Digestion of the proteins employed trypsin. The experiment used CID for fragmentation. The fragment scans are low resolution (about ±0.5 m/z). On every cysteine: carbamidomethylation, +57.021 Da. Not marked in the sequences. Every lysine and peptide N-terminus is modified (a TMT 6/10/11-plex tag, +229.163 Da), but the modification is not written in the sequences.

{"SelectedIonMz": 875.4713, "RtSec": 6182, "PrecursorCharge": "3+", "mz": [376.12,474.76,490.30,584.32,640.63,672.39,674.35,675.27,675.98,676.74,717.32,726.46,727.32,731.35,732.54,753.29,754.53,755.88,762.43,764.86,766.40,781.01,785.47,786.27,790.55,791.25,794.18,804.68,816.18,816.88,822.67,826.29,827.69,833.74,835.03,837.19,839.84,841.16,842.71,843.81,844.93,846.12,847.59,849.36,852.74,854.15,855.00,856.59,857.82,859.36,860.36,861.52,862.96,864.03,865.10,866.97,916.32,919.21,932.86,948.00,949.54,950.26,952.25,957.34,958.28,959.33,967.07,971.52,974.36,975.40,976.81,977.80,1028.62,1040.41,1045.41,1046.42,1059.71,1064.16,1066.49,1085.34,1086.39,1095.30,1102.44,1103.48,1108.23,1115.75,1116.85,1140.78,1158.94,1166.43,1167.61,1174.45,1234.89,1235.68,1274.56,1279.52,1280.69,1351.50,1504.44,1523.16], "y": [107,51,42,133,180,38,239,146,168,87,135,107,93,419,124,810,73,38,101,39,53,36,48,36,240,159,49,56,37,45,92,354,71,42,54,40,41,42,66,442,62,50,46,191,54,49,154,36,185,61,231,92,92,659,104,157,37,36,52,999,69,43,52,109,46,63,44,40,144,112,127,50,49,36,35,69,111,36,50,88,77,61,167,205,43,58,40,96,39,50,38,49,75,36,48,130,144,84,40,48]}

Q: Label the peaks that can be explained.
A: 376.12: y1; 490.30: y2; 640.63: b11 2+; 674.35: y4; 675.98: b12 2+; 717.32: b13-H2O 2+; 726.46: b13 2+; 731.35: y5; 732.54: y5 iso1; 753.29: b14-H2O 2+; 790.55: b15 2+; 826.29: b16 2+; 849.36: a7; 859.36: b7-H2O; 860.36: y6; 861.52: y6 iso1; 957.34: y7-NH3; 958.28: y7-NH3 iso1; 974.36: y7; 975.40: y7 iso1; 1045.41: y8; 1102.44: y9; 1274.56: y11; 1279.52: b11

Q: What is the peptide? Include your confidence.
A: STLSATSAFAIATAGANEGPSNK 0.99

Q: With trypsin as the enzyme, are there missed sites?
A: None were missed.

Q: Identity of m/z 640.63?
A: Peak at m/z 640.63, assigned b11 2+: the first 11 residues (STLSATSAFAI), charge 2+.